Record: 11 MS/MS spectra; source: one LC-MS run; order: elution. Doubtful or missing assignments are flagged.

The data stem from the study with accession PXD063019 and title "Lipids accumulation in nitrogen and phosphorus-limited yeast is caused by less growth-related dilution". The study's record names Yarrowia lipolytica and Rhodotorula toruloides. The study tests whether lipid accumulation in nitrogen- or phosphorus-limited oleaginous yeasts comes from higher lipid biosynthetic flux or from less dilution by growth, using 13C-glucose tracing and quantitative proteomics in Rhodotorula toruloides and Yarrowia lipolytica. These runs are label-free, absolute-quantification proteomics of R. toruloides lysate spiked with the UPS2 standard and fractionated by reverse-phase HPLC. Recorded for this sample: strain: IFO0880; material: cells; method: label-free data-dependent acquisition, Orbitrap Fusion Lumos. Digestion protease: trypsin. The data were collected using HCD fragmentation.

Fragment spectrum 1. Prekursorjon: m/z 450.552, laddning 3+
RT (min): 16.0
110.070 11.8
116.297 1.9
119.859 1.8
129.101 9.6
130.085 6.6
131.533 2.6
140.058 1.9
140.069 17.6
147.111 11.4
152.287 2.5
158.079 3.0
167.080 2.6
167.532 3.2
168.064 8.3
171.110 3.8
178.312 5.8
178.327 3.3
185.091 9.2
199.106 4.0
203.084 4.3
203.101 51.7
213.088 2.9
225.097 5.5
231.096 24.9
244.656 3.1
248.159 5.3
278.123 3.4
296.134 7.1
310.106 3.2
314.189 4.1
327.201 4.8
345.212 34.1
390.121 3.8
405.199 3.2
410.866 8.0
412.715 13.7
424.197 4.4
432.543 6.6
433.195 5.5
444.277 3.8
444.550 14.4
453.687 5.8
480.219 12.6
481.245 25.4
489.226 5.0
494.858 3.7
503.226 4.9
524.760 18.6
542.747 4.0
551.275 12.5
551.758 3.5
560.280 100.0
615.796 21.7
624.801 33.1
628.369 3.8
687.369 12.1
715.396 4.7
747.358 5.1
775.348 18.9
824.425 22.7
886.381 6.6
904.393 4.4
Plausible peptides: {"TEASHHENVPTK": "99%"}
Mods: none
Ion assignments:
110.070  H immonium
129.101  y1-H2O
130.085  y1-NH3
147.111  y1
199.106  int. PT
203.101  a2
213.088  b2-H2O
225.097  int. SH
231.096  b2
248.159  y2
278.123  int. ASH-H2O
296.134  int. ASH
327.201  y3-H2O
345.212  y3
412.715  y7++
433.195  int. ASHH
444.277  y4
444.550  prec-H2O+++
453.687  b8++
480.219  int. HENV
481.245  y8++
503.226  b9++
524.760  y9++
542.747  b10-H2O++
551.275  y10-H2O++
560.280  y10++
615.796  y11-H2O++
624.801  y11++
687.369  y6
824.425  y7

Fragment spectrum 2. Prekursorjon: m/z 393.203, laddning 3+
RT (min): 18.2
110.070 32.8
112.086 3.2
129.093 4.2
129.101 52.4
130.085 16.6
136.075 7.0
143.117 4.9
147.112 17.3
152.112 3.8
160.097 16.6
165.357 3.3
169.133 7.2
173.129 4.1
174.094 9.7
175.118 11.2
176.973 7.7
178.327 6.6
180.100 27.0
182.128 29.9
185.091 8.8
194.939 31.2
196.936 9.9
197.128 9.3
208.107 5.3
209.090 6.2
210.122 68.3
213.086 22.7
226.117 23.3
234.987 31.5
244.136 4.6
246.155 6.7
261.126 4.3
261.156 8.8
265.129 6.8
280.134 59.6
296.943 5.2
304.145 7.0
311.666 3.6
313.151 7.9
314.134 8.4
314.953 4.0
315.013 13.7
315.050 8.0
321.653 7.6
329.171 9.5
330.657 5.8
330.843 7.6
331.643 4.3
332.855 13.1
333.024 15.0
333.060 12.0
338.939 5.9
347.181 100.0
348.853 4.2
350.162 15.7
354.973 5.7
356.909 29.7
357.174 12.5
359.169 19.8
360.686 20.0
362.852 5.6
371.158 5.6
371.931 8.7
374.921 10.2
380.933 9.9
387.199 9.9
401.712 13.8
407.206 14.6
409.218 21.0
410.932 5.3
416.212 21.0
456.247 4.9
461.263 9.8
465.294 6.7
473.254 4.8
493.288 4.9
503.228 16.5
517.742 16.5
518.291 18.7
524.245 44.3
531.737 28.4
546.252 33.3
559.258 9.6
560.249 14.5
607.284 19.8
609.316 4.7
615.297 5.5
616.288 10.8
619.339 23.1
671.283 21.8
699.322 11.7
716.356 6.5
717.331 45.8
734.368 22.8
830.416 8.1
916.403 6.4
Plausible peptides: none found

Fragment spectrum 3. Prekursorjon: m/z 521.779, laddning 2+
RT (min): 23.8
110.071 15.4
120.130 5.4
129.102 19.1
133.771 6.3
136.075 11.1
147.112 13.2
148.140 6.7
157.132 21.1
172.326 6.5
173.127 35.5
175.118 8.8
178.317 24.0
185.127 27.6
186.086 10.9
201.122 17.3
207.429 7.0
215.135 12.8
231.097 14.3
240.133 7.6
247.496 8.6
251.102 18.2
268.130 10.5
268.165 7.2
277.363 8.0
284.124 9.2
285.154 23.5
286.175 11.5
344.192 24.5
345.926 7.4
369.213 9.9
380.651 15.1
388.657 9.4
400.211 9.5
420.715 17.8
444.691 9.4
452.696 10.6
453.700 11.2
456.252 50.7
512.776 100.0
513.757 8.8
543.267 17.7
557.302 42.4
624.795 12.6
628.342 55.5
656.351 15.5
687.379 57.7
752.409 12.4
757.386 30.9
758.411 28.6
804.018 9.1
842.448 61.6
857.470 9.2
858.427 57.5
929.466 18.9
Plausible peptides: {"LATEATPSPR": "99%"}
Mods: none
Ion assignments:
157.132  a2
175.118  y1
185.127  b2
231.097  int. TE
268.165  b3-H2O
286.175  b3
420.715  y8-H2O++
456.252  y4
512.776  prec-H2O++
557.302  y5
628.342  y6
757.386  y7
858.427  y8
929.466  y9

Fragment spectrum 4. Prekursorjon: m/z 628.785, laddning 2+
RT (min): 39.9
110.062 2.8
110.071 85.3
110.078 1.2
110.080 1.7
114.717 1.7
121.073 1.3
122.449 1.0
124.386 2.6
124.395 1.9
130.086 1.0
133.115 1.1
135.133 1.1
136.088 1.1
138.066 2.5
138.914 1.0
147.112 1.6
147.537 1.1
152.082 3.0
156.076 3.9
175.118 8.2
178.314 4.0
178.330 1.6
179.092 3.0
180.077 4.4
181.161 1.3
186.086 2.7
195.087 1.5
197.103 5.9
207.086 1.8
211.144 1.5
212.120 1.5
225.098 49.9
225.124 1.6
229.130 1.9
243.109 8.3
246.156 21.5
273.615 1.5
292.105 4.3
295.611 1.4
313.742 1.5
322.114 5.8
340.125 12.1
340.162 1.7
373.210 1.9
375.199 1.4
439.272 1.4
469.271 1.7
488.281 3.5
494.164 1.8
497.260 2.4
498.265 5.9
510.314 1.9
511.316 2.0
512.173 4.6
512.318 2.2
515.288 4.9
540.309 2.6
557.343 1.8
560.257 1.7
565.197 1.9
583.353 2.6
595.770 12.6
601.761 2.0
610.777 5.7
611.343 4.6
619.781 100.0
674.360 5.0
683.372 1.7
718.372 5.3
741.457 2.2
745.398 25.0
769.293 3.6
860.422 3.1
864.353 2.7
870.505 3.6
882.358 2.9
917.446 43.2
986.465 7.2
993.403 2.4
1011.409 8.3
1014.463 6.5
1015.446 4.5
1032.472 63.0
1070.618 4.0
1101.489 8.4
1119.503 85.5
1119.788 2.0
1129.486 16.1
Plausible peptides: {"HSN(+0.98)GDAWLEAR": "99%"}
Mods: deamidation on N3
Ion assignments:
110.071  H immonium
175.118  y1
197.103  a2
207.086  b2-H2O
225.098  b2
229.130  y2-NH3
246.156  y2
292.105  b6++
322.114  b3-H2O
340.125  b3
375.199  y3
488.281  y4
494.164  b5-H2O
512.173  b5
560.257  y10++
565.197  b6-H2O
619.781  prec-H2O++
674.360  y5
745.398  y6
769.293  b7
860.422  y7
864.353  b8-H2O
917.446  y8
993.403  b9-H2O
1011.409  b9
1014.463  y9-H2O
1015.446  y9-NH3
1032.472  y9
1101.489  y10-H2O
1119.503  y10

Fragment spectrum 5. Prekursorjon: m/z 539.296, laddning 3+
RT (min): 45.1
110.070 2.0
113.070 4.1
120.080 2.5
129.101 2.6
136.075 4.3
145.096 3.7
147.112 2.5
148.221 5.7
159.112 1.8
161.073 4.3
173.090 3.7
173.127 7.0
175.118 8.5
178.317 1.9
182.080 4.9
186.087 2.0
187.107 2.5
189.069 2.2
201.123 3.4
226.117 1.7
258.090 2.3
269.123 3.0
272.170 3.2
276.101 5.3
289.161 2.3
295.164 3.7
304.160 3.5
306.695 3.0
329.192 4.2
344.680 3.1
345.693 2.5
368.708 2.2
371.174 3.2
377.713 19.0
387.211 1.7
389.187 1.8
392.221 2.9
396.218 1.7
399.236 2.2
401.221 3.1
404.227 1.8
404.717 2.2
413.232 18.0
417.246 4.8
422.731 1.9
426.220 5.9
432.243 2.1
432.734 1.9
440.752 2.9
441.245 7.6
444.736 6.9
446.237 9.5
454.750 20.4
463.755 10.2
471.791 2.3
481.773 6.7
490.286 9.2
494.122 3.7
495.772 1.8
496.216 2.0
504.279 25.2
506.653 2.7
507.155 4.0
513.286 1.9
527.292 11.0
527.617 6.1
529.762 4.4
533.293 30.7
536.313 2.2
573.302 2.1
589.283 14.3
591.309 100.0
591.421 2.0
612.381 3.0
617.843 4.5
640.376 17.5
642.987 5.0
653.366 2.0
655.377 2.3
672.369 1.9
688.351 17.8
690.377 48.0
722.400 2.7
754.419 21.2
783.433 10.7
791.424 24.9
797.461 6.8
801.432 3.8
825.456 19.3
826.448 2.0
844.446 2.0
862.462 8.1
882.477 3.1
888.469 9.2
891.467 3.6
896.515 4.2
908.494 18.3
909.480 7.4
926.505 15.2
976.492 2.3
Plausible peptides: {"TARPTLNATVSSLER": "99%"}
Mods: none
Ion assignments:
145.096  a2
159.112  int. VS-CO
173.090  b2
173.127  int. TV-CO
175.118  y1
186.087  int. NA
187.107  int. VS
201.123  int. TV
304.160  y2
329.192  b3
345.693  y6++
368.708  b7-H2O++
377.713  b7++
387.211  y7-H2O++
396.218  y7++
399.236  y3-H2O
404.227  b8-H2O++
404.717  b8-NH3++
413.232  b8++
417.246  y3
422.731  y8-H2O++
454.750  b9-H2O++
463.755  b9++
504.279  y4
513.286  b10++
527.292  b5
533.293  prec-H2O+++
573.302  y5-H2O
591.309  y5
612.381  a6
640.376  b6
672.369  y6-H2O
690.377  y6
722.400  y13++
754.419  b7
791.424  y7
797.461  a8
825.456  b8
844.446  y8-H2O
862.462  y8
908.494  b9-H2O
909.480  b9-NH3
926.505  b9

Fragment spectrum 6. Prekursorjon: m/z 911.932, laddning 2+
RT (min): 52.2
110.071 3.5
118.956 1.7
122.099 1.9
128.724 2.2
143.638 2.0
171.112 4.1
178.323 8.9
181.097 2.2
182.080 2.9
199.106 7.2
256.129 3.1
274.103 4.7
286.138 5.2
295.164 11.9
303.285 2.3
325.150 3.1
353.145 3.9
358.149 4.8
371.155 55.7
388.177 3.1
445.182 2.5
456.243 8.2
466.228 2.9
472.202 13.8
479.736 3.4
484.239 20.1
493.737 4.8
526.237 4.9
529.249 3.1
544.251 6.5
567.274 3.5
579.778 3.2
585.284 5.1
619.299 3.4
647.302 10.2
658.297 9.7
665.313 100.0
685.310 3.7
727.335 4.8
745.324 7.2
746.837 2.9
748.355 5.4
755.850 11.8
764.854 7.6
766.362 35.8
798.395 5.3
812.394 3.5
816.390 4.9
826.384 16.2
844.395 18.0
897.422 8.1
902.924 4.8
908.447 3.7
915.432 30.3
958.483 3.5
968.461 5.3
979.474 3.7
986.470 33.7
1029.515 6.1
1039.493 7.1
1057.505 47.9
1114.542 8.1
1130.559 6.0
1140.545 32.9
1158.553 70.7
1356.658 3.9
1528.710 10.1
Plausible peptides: {"YGHSVNSVAAATPTGDLY": "99%"}
Mods: none
Ion assignments:
110.071  H immonium
171.112  int. VA
181.097  int. TP-H2O
182.080  y1
199.106  int. TP
256.129  int. PTG
274.103  int. TGD
286.138  int. GDL
295.164  y2
358.149  b3
371.155  int. PTGD
445.182  b4
484.239  int. PTGDL
493.737  b10++
526.237  b5-H2O
544.251  b5
579.778  b12++
619.299  b13-H2O++
647.302  y6-H2O
658.297  b6
665.313  y6
745.324  b7
748.355  y7-H2O
755.850  b16-H2O++
764.854  b16++
766.362  y7
812.394  b17-H2O++
826.384  b8-H2O
844.395  b8
897.422  b9-H2O
902.924  prec-H2O++
915.432  b9
968.461  b10-H2O
979.474  y10
986.470  b10
1029.515  a11
1039.493  b11-H2O
1057.505  b11
1130.559  a12
1140.545  b12-H2O
1158.553  b12
1356.658  b14
1528.710  b16

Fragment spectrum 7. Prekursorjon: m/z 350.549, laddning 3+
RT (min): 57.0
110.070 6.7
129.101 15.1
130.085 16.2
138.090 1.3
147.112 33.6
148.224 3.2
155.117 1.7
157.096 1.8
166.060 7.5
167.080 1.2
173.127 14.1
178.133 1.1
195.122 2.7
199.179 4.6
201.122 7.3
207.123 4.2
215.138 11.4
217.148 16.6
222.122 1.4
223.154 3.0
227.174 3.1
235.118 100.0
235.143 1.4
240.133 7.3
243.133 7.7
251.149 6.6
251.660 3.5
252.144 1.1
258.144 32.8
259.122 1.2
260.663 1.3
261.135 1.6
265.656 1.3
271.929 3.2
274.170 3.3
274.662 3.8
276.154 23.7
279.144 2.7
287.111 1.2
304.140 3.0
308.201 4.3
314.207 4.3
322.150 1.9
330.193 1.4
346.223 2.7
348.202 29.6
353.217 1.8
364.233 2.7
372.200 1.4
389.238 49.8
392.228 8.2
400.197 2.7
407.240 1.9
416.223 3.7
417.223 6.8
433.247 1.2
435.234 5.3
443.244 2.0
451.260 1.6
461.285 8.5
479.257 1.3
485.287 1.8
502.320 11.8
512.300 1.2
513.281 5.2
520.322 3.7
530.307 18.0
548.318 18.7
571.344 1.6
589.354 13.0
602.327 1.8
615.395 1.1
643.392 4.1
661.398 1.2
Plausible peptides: {"PHLLSILEK": "99%"}
Mods: none
Ion assignments:
110.070  H immonium
129.101  y1-H2O
130.085  y1-NH3
147.112  y1
173.127  int. LS-CO
195.122  y3++
199.179  int. LL-CO
201.122  int. LS
207.123  a2
215.138  int. LE-CO
223.154  int. HL-CO
227.174  int. LL
235.118  b2
243.133  int. LE
251.149  int. HL
258.144  y2-H2O
265.656  b5-H2O++
274.662  b5++
276.154  y2
314.207  int. LLS
330.193  b3-H2O
348.202  b3
364.233  int. HLL
389.238  y3
461.285  b4
502.320  y4
520.322  a5
530.307  b5-H2O
548.318  b5
571.344  y5-H2O
589.354  y5
643.392  b6-H2O
661.398  b6

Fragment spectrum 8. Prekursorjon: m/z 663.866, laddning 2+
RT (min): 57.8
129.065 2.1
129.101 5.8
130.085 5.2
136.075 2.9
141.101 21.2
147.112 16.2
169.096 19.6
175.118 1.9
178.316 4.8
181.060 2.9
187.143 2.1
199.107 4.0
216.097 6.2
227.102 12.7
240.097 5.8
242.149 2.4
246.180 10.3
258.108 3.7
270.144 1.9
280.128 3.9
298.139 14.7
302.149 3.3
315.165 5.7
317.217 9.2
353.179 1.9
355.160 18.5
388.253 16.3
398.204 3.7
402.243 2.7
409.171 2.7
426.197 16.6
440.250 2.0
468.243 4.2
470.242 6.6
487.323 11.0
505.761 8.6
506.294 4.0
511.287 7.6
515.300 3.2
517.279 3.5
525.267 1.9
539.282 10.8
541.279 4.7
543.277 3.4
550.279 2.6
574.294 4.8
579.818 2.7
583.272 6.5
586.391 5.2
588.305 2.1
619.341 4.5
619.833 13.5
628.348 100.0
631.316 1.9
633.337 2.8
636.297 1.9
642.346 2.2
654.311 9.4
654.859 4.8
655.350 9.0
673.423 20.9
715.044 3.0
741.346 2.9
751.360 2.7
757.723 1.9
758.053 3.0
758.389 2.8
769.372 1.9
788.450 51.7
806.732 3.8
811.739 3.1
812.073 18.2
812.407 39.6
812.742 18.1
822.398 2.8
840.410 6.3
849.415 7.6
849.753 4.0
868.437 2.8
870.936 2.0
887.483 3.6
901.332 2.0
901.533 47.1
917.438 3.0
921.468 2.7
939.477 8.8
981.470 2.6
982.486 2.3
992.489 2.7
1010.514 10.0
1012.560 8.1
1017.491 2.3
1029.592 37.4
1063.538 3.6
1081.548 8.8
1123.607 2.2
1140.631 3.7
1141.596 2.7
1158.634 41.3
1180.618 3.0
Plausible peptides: {"APEQLDSVVAAVK": "99%"}
Mods: none
Ion assignments:
129.101  y1-H2O
130.085  y1-NH3
141.101  a2
147.112  y1
169.096  b2
199.107  int. PE-CO
227.102  int. PE
240.097  int. EQ-H2O
242.149  int. QL
246.180  y2
258.108  int. EQ
270.144  a3
280.128  b3-H2O
298.139  b3
317.217  y3
355.160  int. PEQ
388.253  y4
398.204  a4
409.171  b4-NH3
426.197  b4
468.243  int. PEQL
487.323  y5
506.294  y10-H2O++
511.287  a5
515.300  y10++
539.282  b5
579.818  y11++
583.272  int. PEQLD
586.391  y6
619.341  y12-H2O++
619.833  y12-NH3++
628.348  y12++
636.297  b6-H2O
654.311  b6
654.859  prec-H2O++
655.350  prec-NH3++
673.423  y7
741.346  b7
788.450  y8
812.407  a8
822.398  b8-H2O
840.410  b8
901.533  y9
921.468  b9-H2O
939.477  b9
1010.514  b10
1012.560  y10-NH3
1029.592  y10
1063.538  b11-H2O
1081.548  b11
1140.631  y11-H2O
1158.634  y11
1180.618  b12

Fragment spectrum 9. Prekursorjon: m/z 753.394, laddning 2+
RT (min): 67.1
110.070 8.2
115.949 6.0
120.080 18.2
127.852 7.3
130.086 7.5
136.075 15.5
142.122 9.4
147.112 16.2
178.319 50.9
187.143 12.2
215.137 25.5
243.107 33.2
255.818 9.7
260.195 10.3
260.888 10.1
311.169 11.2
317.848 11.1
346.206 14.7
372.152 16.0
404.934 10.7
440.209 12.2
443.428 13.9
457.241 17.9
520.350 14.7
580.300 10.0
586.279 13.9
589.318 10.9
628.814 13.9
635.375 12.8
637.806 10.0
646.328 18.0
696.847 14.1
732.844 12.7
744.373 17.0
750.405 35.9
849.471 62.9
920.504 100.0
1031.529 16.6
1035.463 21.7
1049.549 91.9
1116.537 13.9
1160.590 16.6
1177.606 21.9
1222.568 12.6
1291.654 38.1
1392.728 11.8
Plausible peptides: {"ITNQEAVDDFLIK": "99%"}
Mods: none
Ion assignments:
120.080  F immonium
130.086  y1-NH3
147.112  y1
187.143  a2
215.137  b2
243.107  int. NQ
260.195  y2
311.169  b3-H2O
372.152  int. NQE
440.209  b4-NH3
457.241  b4
520.350  y4
580.300  y10-H2O++
586.279  b5
589.318  y10++
635.375  y5
637.806  y11-NH3++
646.328  y11++
696.847  y12++
750.405  y6
849.471  y7
920.504  y8
1031.529  y9-H2O
1049.549  y9
1160.590  y10-NH3
1177.606  y10
1291.654  y11
1392.728  y12

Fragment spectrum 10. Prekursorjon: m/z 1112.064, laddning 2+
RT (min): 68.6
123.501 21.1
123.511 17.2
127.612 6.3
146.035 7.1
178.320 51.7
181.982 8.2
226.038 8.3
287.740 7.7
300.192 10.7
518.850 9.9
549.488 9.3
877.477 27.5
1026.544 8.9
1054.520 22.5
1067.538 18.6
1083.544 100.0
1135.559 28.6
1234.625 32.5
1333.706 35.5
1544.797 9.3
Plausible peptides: {"SIVVM(+15.99)DEVVVEEPYAVSNVK with an M+1 precursor": "90%"}
Mods: oxidation on M5
Ion assignments:
300.192  b3
877.477  y8
1135.559  y10
1234.625  y11
1333.706  y12
1544.797  y14-NH3

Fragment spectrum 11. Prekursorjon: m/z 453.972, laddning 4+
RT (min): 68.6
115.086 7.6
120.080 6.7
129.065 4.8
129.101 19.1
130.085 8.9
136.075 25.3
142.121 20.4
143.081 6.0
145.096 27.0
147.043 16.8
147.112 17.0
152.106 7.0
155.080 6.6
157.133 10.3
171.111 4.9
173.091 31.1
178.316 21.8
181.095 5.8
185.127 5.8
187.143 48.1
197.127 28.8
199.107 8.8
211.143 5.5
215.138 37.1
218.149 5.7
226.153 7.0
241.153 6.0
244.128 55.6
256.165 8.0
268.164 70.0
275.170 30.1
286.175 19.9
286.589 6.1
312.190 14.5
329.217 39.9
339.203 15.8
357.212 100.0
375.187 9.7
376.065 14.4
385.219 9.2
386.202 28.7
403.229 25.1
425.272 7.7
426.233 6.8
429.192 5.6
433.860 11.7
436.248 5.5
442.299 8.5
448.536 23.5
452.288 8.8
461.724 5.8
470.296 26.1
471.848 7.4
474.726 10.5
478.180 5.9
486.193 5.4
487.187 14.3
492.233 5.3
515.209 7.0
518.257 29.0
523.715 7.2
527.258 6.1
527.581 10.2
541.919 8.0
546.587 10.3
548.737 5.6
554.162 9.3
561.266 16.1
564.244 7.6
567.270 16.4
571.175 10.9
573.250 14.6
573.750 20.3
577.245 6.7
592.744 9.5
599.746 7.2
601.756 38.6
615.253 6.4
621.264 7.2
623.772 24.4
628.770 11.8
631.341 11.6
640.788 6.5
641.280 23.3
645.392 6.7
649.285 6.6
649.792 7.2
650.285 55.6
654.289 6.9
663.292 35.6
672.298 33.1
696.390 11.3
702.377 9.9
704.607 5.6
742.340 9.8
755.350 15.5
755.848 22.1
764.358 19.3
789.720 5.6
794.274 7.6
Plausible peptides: no confident match